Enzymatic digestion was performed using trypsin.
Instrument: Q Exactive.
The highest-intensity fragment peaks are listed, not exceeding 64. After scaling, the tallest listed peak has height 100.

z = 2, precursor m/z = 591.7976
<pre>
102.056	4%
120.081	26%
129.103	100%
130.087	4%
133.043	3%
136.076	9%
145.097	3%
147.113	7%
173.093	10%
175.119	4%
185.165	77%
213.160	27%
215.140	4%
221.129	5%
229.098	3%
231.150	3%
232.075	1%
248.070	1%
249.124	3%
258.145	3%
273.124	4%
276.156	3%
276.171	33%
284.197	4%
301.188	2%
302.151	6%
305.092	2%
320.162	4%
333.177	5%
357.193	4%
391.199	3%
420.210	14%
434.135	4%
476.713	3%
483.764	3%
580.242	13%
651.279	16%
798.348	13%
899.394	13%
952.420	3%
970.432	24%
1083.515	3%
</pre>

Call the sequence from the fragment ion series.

The precursor m/z of 591.7976 at charge 2+ translates to a neutral mass of 1181.581 Da.

y-ion series, C-terminus onward, starting at 19.018 (water plus a proton):
y1 147.113: +128.095 = K
y2 276.156: +129.043 = E
y3 333.177: +57.021 = G
y4 420.210: +87.033 = S
y5 580.242: +160.032 = C(+57.02)
y6 651.279: +71.037 = A
y7 798.348: +147.069 = F
y8 899.394: +101.046 = T
y9 970.432: +71.038 = A
y10 1083.515: +113.083 = L/I
Difference between MH+ and the last y ion: 99.07 = V

b-ion series, N-terminus onward, starting at 1.007 (a proton):
b2 213.160: +212.153 = a mass that would fit L/I + V
b3 284.197: +71.037 = A

The sequence assigned to this spectrum is VIATFAC[+57.0215]SGEK, and its computed mass is 1181.575 Da. The ladders do not distinguish L from I.

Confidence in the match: very strong
Peak annotations: [(147.113, "y1+"), (276.156, "y2+"), (333.177, "y3+"), (420.210, "y4+"), (580.242, "y5+"), (651.279, "y6+"), (798.348, "y7+"), (899.394, "y8+"), (970.432, "y9+"), (1083.515, "y10+"), (213.160, "b2+"), (284.197, "b3+"), (129.103, "y1-H2O+"), (130.087, "y1-NH3+"), (258.145, "y2-H2O+"), (952.420, "y9-H2O+"), (476.713, "y9-H2O++"), (185.165, "a2+"), (145.097, "int(AT-CO)"), (173.093, "int(AT)"), (221.129, "int(TF-CO)"), (232.075, "int(AC[+57.0215])"), (248.070, "int(C[+57.0215]S)"), (249.124, "int(TF)"), (302.151, "int(ATF-H2O)"), (305.092, "int(C[+57.0215]SG)"), (320.162, "int(ATF)"), (391.199, "int(ATFA)"), (434.135, "int(C[+57.0215]SGE)"), (102.056, "immonium E"), (120.081, "immonium F"), (133.043, "immonium C(cam)")]